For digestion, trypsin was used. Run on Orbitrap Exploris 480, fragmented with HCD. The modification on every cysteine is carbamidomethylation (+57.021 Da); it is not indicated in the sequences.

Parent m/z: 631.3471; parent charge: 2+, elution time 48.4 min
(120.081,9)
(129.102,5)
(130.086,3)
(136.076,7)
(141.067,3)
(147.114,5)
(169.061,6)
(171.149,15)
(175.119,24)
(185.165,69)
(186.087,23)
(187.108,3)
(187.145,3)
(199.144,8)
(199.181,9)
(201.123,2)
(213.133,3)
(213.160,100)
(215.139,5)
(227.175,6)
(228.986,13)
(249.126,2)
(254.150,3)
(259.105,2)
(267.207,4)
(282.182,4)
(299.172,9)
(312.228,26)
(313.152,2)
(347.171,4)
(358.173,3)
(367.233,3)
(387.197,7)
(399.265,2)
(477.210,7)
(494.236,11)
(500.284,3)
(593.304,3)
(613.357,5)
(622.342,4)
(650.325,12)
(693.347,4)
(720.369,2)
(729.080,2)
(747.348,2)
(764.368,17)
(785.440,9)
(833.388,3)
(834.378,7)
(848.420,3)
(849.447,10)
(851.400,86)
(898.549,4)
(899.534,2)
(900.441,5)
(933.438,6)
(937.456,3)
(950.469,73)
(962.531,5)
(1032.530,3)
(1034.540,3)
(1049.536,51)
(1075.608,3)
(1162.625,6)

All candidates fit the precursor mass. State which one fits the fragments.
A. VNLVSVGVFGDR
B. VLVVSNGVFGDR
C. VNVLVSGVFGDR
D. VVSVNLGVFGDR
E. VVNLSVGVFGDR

(B)
Series b and y, matched ions: 6 for A, 12 for B, 6 for C, 7 for D and 7 for E.

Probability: 99%
Matched peaks:
120.081	imm F
171.149	VV-28 internal
175.119	y1
185.165	a2
187.108	VS internal
199.144	VV internal
213.160	b2
259.105	SNG internal
312.228	b3
347.171	y3
358.173	VSNG internal
477.210	y4-17
494.236	y4
593.304	y5
622.342	p-18^2
650.325	y6
747.348	y7-17
764.368	y7
833.388	y8-18
834.378	y8-17
851.400	y8
933.438	y9-17
950.469	y9
1049.536	y10
1162.625	y11